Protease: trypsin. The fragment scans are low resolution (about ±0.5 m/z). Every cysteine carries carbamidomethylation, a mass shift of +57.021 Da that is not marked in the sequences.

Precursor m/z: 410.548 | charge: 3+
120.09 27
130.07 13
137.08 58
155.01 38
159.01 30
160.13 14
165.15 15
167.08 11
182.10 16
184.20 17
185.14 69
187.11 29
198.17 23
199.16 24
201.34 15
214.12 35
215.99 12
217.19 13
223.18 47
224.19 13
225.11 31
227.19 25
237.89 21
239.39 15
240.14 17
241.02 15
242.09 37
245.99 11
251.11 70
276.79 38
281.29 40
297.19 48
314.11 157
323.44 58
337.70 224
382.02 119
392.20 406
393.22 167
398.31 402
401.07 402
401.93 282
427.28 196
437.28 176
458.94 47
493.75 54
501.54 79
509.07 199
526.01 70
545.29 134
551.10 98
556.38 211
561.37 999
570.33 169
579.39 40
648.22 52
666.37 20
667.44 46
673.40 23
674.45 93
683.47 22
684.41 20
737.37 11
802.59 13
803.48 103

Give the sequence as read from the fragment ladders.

The precursor at m/z 410.548 with charge 3+ has a neutral mass of 1228.622 Da.

The y-ion series, read from the C-terminus, with a start of 19.018 (water plus a proton):
y? 185.14: +166.12 = an unresolved gap
y? 314.11: +128.97 = E
y? 427.28: +113.17 = L/I
y? 556.38: +129.10 = E
Whole peptide (MH+) minus the last y ion: 673.25 = an unresolved gap

b ladder from the N-terminus, baseline proton = 1.007:
b? 251.11: +250.10 = possibly H + L/I, or S + Y
b? 398.31: +147.20 = F
b? 545.29: +146.98 = F
b? 674.45: +129.16 = E
b? 803.48: +129.03 = E
From: last b ion; to: whole peptide (MH+ - H2O); difference: 408.14 = an unresolved gap

From these steps alone: {250.10}FFEELE{166.12}. Mass does not tell L from I, so L stands for either.

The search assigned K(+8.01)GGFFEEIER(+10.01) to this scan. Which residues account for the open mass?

K(+8.01)GG accounts for the 250.10 gap (calc. 250.152).
R(+10.01) accounts for the 166.12 gap (calc. 166.109).
The whole peptide comes to 1228.621 Da, against 1228.622 measured.

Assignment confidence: 0.99
Annotated peaks: y1 185.14; y2 314.11; y3 427.28; y4 556.38; b3 251.11; b4 398.31; b5 545.29; b6 674.45; b6 2+ 337.70; b7 803.48; b8 2+ 458.94; y2-NH3 297.19; a3 223.18; immonium F 120.09